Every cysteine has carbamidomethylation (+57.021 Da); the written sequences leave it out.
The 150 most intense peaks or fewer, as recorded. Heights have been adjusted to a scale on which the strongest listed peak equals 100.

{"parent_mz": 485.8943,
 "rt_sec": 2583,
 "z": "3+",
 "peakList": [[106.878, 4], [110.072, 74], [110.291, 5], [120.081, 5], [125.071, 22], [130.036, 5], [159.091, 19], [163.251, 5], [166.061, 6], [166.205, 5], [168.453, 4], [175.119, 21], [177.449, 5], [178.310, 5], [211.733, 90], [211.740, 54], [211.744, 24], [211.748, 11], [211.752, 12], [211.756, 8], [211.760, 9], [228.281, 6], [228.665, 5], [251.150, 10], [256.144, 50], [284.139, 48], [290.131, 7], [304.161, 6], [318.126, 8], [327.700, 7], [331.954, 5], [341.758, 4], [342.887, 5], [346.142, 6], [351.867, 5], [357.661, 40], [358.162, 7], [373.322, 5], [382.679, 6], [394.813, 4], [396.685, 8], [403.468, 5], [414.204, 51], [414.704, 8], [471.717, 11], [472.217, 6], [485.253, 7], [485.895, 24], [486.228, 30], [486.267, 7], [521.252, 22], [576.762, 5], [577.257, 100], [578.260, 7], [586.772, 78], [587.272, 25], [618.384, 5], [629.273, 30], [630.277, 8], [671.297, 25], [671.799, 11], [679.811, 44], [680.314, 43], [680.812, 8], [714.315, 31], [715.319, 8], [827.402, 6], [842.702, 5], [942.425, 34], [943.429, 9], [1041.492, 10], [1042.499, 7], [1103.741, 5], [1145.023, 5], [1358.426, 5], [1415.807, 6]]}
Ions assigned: 175.119 y1, 304.161 y2, 577.257 y5, 714.315 y6, 357.661 y6²⁺, 827.402 y7, 414.204 y7²⁺, 942.425 y8, 471.717 y8²⁺, 1041.492 y9, 521.252 y9²⁺, 586.772 y10²⁺, 679.811 y11²⁺, 284.139 b2, 629.273 b5, 576.762 b10²⁺, 671.297 y11-NH3²⁺, 256.144 a2, 485.895 parent³⁺, 251.150 int(LH), 290.131 int(WM-CO), 318.126 int(WM), 346.142 int(MVD), 110.072 Imm-H, 159.091 Imm-W, 358.162 y6²⁺ M+1, 414.704 y7²⁺ M+1, 472.217 y8²⁺ M+1, 486.228 parent³⁺ M+1, 578.260 y5 M+1, 587.272 y10²⁺ M+1, 630.277 b5 M+1, 671.799 y11-NH3²⁺ M+1, 680.314 y11²⁺ M+1, 680.812 y11²⁺ M+2, 715.319 y6 M+1, 943.429 y8 M+1, 1042.499 y9 M+1
Assignment: PWMVDLHGSEER
Reliability: 0.99
Other contenders: nothing close
Modified residues: none | Calculated monoisotopic mass: 1454.6612 Da | Precursor error: -0.1 ppm | Backbone bonds with an ion: 9 of 11 | Protein: Zinc finger protein 2 (ZNF2, Q9BSG1) | Residues: 72-83 | Precursor neutral mass: 1454.661 Da | Order taken from the database: G8-E10

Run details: Biological source: Homo sapiens. Sample conditions: strain: U2OS; material: cells; extract: SUMO-modified peptides enriched; method: Q Exactive HF, fractionated; fraction: fraction 2. The proteins had been digested by trypsin. The data were collected using HCD fragmentation.